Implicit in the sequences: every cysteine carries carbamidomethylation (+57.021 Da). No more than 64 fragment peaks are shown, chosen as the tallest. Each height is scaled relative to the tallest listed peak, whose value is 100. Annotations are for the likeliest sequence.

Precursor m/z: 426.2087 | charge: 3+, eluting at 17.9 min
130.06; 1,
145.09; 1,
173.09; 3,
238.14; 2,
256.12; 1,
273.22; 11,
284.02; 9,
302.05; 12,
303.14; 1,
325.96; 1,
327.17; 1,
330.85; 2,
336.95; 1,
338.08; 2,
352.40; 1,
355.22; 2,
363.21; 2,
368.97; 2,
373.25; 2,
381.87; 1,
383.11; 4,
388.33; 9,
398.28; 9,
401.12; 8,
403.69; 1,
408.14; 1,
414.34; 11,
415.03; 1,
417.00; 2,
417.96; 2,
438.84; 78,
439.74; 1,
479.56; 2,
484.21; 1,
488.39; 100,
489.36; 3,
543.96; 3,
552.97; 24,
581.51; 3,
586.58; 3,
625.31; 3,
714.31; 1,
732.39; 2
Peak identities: 273.22 -> y4 2+, 388.33 -> y6 2+, 438.84 -> y7 2+, 488.39 -> y8 2+, 552.97 -> y9 2+, 581.51 -> y10 2+, 173.09 -> b2, 302.05 -> b3, 401.12 -> b4, 543.96 -> y9-H2O 2+, 284.02 -> b3-H2O, 383.11 -> b4-H2O
Possible sequences:
#1 DGEVTDDTRIR | 99%
PTMs: none
Chemical formula: C50H85N17O22
Precursor error: -1.0 ppm
Matched intensity: 80%
Cleavages seen: 6 of 10
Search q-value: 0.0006
Protein: Phosphoglycerate kinase (pgk, P40924)
Species: Bacillus subtilis
Order taken from the database: T8-R11

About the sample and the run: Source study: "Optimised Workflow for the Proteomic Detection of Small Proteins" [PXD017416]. Origin (species): Bacillus subtilis subsp. subtilis str. 168. Proteins were digested with trypsin. Precursor fragmentation: CID. Fragments were measured at unit resolution, so match them within 0.5 m/z.